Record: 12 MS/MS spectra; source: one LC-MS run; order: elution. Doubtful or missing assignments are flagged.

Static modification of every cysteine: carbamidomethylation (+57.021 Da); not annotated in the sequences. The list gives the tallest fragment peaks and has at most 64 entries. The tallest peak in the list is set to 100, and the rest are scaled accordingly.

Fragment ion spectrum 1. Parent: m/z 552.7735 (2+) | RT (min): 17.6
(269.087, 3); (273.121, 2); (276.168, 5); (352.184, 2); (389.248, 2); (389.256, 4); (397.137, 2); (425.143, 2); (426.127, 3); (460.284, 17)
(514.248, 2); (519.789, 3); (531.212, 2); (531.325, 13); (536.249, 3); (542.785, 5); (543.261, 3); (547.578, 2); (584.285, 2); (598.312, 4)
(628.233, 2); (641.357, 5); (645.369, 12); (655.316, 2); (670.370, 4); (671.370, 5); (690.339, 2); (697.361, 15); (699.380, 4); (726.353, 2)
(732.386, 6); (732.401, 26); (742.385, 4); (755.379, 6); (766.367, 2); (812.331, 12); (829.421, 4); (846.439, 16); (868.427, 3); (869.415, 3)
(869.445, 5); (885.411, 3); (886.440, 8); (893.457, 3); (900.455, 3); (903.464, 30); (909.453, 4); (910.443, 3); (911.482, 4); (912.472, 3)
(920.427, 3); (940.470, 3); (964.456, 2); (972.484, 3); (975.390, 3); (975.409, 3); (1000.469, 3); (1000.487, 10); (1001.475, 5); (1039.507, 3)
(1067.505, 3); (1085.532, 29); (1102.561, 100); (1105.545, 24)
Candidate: NSGNSNAAITR, probability 99%
Ion assignments: [(273.121, "SNA internal"), (276.168, "y2+"), (389.248, "y3+"), (460.284, "y4+"), (531.325, "y5+"), (628.233, "b7-NH3+"), (645.369, "y6+"), (732.401, "y7+"), (829.421, "y8-NH3+"), (846.439, "y8+"), (886.440, "y9-NH3+"), (903.464, "y9+"), (972.484, "y10-H2O+")]

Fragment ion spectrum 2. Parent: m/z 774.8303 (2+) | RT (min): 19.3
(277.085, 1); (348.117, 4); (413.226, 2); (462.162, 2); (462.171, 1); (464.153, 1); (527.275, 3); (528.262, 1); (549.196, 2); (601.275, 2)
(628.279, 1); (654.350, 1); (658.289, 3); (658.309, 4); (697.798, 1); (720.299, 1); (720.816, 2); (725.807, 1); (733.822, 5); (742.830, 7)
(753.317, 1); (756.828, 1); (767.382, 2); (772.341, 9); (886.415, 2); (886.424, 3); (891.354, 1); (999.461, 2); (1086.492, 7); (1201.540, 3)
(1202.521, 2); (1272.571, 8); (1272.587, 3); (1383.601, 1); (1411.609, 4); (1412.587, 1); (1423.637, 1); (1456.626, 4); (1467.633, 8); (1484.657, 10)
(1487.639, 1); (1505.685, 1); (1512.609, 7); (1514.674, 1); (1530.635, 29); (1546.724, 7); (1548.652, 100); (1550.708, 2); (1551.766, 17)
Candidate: M[Oxidation]EANSNLN[Deamidated]MNHTR, probability 50%; else M[Oxidation]EANSN[Deamidated]LNMNHTR, probability 20%
Ion assignments (first sequence): [(277.085, "b2+"), (348.117, "b3+"), (413.226, "y3+"), (462.162, "b4+"), (527.275, "y4+"), (549.196, "b5+"), (601.275, "y10++"), (628.279, "y11-NH3++"), (658.309, "y5+"), (742.830, "prec-CH4SO++"), (886.424, "y7+"), (891.354, "b8+"), (1201.540, "y10+"), (1272.571, "y11+"), (1383.601, "y12-H2O+"), (1548.652, "prec+")]

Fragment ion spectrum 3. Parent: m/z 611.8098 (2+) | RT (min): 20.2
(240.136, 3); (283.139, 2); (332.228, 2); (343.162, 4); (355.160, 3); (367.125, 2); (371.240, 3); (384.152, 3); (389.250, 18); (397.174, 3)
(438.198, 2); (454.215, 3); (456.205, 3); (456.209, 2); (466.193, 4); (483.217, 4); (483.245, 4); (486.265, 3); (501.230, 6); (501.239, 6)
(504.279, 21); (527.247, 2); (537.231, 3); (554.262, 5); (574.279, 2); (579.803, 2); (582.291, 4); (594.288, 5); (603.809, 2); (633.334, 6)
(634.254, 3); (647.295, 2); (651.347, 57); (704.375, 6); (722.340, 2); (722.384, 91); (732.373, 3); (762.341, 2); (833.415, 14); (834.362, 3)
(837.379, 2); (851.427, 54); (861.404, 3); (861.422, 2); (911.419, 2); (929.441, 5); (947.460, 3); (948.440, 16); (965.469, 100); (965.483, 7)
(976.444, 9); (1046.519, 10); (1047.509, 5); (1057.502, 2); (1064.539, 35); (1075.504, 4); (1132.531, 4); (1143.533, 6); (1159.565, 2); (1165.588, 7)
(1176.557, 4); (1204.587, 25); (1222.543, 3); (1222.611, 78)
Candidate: GTVNQ[Deamidated]AFDGKGK, probability 99%
Ion assignments: [(240.136, "b3-H2O+"), (332.228, "y3+"), (343.162, "VNQ[Deamidated] internal"), (355.160, "b4-NH3+"), (371.240, "y4-H2O+"), (389.250, "y4+"), (483.217, "b5-H2O+"), (486.265, "y5-H2O+"), (501.230, "b5+"), (501.239, "b10-H2O++"), (504.279, "y5+"), (554.262, "b6-H2O+"), (633.334, "y6-H2O+"), (651.347, "y6+"), (704.375, "y7-H2O+"), (722.384, "y7+"), (833.415, "y8-H2O+"), (834.362, "b8+"), (851.427, "y8+"), (947.460, "y9-H2O+"), (948.440, "y9-NH3+"), (965.469, "y9+"), (1046.519, "y10-H2O+"), (1047.509, "y10-NH3+"), (1064.539, "y10+"), (1165.588, "y11+"), (1222.611, "prec+")]

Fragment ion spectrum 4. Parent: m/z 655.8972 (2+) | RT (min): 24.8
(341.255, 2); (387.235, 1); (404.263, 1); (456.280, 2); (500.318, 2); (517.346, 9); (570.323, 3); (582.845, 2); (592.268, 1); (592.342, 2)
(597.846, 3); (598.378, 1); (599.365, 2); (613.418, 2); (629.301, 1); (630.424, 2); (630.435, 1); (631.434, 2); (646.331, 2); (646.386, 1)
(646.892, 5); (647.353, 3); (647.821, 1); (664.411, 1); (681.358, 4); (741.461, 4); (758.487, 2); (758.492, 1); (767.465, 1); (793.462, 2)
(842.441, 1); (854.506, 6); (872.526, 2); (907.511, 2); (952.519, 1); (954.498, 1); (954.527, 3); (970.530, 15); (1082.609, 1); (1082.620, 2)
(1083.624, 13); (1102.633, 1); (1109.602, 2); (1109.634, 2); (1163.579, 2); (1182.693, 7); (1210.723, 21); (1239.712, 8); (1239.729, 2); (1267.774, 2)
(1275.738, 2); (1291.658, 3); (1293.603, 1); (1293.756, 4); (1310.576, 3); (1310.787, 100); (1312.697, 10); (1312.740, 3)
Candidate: VKIDN[Ammonia-loss]QIITRK, probability 50%; else VKIDNQ[Ammonia-loss]IITRK, probability 20%
Ion assignments (first sequence): [(341.255, "b3+"), (387.235, "y3-NH3+"), (404.263, "y3+"), (456.280, "b4+"), (500.318, "y4-NH3+"), (517.346, "y4+"), (582.845, "b10++"), (597.846, "y10-NH3++"), (630.435, "y5+"), (646.892, "prec-H2O++"), (681.358, "b6+"), (741.461, "y6-NH3+"), (758.487, "y6+"), (907.511, "b8+"), (952.519, "y8-H2O+"), (970.530, "y8+"), (1083.624, "y9+"), (1310.787, "prec+")]

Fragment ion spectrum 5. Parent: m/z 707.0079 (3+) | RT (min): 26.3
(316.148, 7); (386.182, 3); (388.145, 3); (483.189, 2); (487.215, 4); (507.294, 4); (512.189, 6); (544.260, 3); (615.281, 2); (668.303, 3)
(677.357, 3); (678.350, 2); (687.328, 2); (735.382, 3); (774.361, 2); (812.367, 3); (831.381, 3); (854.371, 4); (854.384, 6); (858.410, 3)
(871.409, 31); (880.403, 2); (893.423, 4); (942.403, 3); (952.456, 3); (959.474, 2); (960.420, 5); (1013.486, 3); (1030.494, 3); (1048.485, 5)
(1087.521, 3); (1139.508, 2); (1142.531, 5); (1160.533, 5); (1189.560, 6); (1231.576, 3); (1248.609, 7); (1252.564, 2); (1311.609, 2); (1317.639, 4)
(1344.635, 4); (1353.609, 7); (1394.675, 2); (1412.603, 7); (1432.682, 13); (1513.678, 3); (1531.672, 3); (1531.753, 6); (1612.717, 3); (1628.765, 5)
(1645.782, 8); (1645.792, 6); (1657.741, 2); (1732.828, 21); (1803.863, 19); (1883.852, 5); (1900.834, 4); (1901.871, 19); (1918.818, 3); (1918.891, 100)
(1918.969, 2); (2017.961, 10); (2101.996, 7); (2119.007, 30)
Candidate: none found

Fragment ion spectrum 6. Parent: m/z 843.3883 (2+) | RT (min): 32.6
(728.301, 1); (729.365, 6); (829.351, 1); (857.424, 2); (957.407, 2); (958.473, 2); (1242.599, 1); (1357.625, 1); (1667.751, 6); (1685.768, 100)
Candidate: AAADDFHTQPTGNAGGR, probability 90%
Ion assignments: [(728.301, "b7+"), (729.365, "y8+"), (829.351, "b8+"), (857.424, "y9+"), (957.407, "b9+"), (958.473, "y10+"), (1242.599, "y12+"), (1357.625, "y13+"), (1685.768, "prec+")]

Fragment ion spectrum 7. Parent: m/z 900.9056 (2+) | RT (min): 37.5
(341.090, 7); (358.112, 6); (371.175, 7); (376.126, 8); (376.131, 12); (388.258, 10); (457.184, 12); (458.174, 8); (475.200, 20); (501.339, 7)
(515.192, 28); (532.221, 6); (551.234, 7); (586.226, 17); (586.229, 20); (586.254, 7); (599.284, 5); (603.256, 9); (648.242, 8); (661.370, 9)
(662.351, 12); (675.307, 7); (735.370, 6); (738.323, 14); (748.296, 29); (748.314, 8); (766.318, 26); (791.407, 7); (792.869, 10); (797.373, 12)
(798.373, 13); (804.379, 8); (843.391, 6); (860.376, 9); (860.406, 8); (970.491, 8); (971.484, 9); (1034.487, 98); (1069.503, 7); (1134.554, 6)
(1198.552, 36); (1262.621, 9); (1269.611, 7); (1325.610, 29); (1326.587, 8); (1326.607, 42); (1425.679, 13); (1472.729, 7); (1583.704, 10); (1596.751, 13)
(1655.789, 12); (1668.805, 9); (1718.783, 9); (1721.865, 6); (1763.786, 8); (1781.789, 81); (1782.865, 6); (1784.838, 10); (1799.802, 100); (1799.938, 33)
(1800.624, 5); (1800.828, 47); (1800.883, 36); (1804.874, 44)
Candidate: QSCVGAYPM[Oxidation]ECLQIK selected as M+1, probability 15%; else QSCVGAYPM[Oxidation]ECLQ[Deamidated]IK, probability 10%
Ion assignments (first sequence): [(358.112, "b3-H2O+"), (376.131, "b3+"), (388.258, "y3+"), (457.184, "b4-H2O+"), (458.174, "b4-NH3+"), (475.200, "b4+"), (501.339, "y4+"), (515.192, "b5-NH3+"), (532.221, "b5+"), (586.229, "b6-NH3+"), (599.284, "y9++"), (603.256, "b6+"), (661.370, "y5+"), (738.323, "a7+"), (748.314, "b7-H2O+"), (766.318, "b7+"), (792.869, "y13++"), (1034.487, "y8+"), (1325.610, "y11+"), (1326.607, "y11+ isotope"), (1799.802, "prec+")]

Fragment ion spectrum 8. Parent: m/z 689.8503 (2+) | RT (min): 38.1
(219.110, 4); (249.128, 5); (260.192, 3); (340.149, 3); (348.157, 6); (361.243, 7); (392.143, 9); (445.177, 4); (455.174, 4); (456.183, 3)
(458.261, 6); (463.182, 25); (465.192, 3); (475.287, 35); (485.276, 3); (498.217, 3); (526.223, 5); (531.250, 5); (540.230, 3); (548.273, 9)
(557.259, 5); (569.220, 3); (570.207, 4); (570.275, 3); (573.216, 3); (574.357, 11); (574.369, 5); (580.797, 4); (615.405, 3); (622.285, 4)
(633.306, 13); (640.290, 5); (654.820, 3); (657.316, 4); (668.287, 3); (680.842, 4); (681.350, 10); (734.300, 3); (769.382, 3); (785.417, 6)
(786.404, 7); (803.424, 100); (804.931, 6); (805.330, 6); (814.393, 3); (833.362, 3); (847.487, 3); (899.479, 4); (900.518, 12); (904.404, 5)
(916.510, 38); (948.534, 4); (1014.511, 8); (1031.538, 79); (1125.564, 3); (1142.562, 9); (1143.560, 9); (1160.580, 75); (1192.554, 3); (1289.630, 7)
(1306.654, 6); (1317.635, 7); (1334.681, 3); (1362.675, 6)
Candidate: AFEDLNN[Deamidated]VNTLK, probability 75%; else AFEDLN[Deamidated]NVNTLK, probability 20%
Ion assignments (first sequence): [(219.110, "b2+"), (260.192, "y2+"), (348.157, "b3+"), (361.243, "y3+"), (392.143, "FED internal"), (445.177, "b4-H2O+"), (458.261, "y4-NH3+"), (463.182, "b4+"), (475.287, "y4+"), (574.357, "y5+"), (580.797, "y10++"), (680.842, "prec-H2O++"), (785.417, "y7-H2O+"), (786.404, "y7-NH3+"), (803.424, "y7+"), (805.330, "b7+"), (899.479, "y8-NH3+"), (904.404, "b8+"), (916.510, "y8+"), (1014.511, "y9-NH3+"), (1031.538, "y9+"), (1142.562, "y10-H2O+"), (1143.560, "y10-NH3+"), (1160.580, "y10+"), (1289.630, "y11-H2O+")]

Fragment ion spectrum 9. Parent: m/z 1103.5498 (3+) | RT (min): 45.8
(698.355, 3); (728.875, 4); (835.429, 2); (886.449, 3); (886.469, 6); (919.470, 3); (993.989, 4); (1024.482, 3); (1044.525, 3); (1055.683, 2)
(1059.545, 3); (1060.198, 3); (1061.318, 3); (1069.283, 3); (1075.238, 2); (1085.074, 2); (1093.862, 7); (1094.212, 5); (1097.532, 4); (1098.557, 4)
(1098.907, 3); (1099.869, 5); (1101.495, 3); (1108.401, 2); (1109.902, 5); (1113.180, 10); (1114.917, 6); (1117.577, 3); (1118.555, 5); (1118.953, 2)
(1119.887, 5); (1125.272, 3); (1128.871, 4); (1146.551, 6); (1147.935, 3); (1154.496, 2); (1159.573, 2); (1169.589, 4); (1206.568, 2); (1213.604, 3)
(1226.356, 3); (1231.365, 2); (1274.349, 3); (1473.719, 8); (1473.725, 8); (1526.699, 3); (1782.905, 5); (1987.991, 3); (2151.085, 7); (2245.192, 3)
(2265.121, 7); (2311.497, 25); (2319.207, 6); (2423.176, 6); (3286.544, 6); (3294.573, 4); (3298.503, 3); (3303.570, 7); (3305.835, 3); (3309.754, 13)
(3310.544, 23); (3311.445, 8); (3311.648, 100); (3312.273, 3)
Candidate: IADHLQ[Deamidated]KESISSYPVLGFYDASPENTQVAK, probability 50%
Ion assignments: [(835.429, "b15++"), (886.469, "y8+"), (919.470, "b8-NH3+"), (1044.525, "y10+"), (1097.532, "prec-H2O+++"), (1159.573, "y11+"), (1473.725, "b13+"), (1526.699, "y14+"), (1782.905, "b16+"), (2265.121, "b20+"), (2423.176, "b22+")]

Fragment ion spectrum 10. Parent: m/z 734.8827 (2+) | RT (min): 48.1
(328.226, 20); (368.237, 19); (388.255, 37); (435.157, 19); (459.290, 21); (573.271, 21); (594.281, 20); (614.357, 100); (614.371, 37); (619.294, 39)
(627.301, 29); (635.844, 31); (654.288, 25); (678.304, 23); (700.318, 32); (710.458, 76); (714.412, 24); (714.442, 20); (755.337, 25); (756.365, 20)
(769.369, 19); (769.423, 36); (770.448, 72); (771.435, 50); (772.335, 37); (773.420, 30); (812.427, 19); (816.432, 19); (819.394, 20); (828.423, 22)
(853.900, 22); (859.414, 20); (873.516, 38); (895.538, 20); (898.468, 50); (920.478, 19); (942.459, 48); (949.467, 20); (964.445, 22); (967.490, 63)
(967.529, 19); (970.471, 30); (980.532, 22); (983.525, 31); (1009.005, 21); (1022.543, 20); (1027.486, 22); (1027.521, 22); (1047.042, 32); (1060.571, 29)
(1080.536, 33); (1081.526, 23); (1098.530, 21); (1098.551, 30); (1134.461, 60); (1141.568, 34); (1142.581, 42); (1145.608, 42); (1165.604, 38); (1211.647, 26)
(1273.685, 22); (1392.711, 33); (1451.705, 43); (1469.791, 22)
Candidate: VSAIDN[Deamidated]VFYAIQK, probability 70%
Ion assignments: [(388.255, "y3+"), (459.290, "y4+"), (769.423, "y6+"), (983.525, "y8+"), (1080.536, "y9-H2O+"), (1081.526, "b10+"), (1098.551, "y9+"), (1211.647, "y10+")]

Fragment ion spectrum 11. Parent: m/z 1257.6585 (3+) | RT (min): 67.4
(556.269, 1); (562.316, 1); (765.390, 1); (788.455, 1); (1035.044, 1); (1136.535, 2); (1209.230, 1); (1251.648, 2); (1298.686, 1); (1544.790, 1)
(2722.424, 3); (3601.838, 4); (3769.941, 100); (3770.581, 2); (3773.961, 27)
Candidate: AVNTSTDFVIQLDNAIKNSYVVKIVSDSGETVNTK selected as M+1, probability 50%; else AVNTSTDFVIQLDNAIKN[Deamidated]SYVVKIVSDSGETVNTK, probability 5%
Ion assignments (first sequence): [(556.269, "b6-H2O+"), (562.316, "y5+"), (1136.535, "y11+"), (1251.648, "prec-NH3+++"), (2722.424, "y25+"), (3769.941, "prec+")]

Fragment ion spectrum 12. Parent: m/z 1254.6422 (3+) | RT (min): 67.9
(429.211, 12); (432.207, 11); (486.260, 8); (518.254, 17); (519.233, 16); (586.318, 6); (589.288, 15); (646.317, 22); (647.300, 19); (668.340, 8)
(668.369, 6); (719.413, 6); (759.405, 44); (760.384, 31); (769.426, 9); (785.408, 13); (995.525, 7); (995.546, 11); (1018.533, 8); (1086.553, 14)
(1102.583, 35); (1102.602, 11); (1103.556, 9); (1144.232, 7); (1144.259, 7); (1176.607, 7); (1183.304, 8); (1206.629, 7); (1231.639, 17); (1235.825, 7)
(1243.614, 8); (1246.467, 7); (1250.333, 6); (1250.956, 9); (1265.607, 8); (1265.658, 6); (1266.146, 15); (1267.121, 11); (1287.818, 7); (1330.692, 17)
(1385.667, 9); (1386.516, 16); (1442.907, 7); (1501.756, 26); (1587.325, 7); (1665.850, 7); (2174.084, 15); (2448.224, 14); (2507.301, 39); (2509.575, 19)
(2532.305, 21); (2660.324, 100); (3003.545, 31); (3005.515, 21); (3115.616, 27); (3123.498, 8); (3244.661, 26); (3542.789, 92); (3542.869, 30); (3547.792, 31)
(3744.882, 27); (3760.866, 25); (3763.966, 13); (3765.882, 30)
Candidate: VLNALQQ[Deamidated]NIANYEQQFGEIKEVEPFVLGASNVQA, probability 25%; else VLNALQQN[Deamidated]IANYEQQFGEIKEVEPFVLGASNVQA, probability 20%; else VLNALQ[Deamidated]QNIANYEQQFGEIKEVEPFVLGASNVQA, probability 20%; else VLN[Deamidated]ALQQNIANYEQQFGEIKEVEPFVLGASNVQA, probability 15%
Ion assignments (first sequence): [(429.211, "SNVQ internal"), (486.260, "KEVE internal"), (518.254, "y5+"), (589.288, "y6+"), (646.317, "y7+"), (759.405, "y8+"), (785.408, "y15-H2O++"), (995.546, "b9+"), (1102.583, "y11+"), (1231.639, "y12+"), (1266.146, "b22++"), (1330.692, "y13+"), (1587.325, "b28++"), (2660.324, "b23+"), (3003.545, "b26+"), (3123.498, "y28+"), (3244.661, "b29+")]

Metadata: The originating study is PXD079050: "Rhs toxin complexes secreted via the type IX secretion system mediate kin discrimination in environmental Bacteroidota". Source organism: Chryseobacterium nematophagum. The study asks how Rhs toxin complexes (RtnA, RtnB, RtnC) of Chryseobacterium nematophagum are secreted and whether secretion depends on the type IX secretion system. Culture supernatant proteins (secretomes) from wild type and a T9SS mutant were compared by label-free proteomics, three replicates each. Sample conditions: material: culture supernatant (secreted proteins); genotype: wild type; time: overnight culture; extract: TCA precipitation. Protein cleavage by trypsin. MS/MS acquired on timsTOF HT.